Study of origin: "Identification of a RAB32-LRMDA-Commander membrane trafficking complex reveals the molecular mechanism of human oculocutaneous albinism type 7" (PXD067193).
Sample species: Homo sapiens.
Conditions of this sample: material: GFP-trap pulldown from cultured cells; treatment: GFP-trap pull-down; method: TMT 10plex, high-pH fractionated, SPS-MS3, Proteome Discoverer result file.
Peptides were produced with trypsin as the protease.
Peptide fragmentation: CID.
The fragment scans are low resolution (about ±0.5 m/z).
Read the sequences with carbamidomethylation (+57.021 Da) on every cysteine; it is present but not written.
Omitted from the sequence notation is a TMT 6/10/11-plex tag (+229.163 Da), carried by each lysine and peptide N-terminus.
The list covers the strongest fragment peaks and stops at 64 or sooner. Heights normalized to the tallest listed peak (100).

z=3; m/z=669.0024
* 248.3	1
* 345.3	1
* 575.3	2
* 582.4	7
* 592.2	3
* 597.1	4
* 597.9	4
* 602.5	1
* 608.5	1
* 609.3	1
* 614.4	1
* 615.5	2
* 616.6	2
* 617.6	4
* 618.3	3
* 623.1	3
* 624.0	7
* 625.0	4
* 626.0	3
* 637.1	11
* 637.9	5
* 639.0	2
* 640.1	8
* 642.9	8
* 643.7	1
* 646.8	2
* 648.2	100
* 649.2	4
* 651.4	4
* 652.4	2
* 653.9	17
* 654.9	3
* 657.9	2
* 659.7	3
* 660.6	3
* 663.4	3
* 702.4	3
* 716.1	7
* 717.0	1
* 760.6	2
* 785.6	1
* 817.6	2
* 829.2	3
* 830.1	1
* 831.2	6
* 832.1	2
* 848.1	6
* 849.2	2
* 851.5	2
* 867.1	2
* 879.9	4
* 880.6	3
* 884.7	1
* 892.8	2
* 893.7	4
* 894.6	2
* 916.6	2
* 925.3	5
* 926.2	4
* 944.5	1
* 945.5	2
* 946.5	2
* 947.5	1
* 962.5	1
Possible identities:
#1 DTRPPFTNSGQPESSR | 0.90
Theoretical neutral mass: 2003.9864 Da
Mass error: -0.5 ppm
Cleavages seen: 3 of 15
From protein: NHS-like protein 1 (NHSL1, Q5SYE7)
Location: 1037-1052
Annotation:
642.9,b10-H2O++
653.9,y12++
702.4,y13++
716.1,b11++